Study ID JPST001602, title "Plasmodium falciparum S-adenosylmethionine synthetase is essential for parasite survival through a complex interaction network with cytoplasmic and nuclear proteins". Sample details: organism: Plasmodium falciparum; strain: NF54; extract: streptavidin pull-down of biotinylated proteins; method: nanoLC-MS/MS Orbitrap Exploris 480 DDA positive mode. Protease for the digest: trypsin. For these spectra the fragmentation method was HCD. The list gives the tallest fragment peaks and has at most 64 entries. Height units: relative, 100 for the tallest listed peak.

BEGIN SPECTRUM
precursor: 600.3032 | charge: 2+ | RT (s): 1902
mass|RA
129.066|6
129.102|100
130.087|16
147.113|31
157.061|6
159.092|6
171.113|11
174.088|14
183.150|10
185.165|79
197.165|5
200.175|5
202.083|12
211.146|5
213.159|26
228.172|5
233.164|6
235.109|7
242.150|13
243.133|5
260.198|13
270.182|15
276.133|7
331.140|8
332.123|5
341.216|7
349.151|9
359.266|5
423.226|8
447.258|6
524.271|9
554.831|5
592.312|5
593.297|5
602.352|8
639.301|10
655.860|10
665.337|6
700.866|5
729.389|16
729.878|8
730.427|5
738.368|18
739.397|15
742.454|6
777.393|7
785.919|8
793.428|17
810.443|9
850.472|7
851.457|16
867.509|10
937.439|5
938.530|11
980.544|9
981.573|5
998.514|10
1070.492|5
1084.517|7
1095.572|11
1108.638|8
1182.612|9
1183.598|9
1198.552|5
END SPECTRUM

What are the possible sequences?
{"NSFLVDTFEK": "99%"}

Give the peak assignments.
y1-H2O+ (129.102); y1-NH3+ (130.087); y1+ (147.113); a2+ (174.088); b2+ (202.083); b3-H2O+ (331.140); b3-NH3+ (332.123); b3+ (349.151); y3+ (423.226); int. SFLV (447.258); y4+ (524.271); y5+ (639.301); y6+ (738.368); y7+ (851.457); y8+ (998.514)

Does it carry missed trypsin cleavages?
Missed sites: 0.

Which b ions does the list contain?
b2 and b3.

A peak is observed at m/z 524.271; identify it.
The signal at m/z 524.271 corresponds to y4+, namely the last 4 residues (TFEK), charge 1+.

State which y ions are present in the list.
y1, y3, y4, y5, y6, y7 and y8.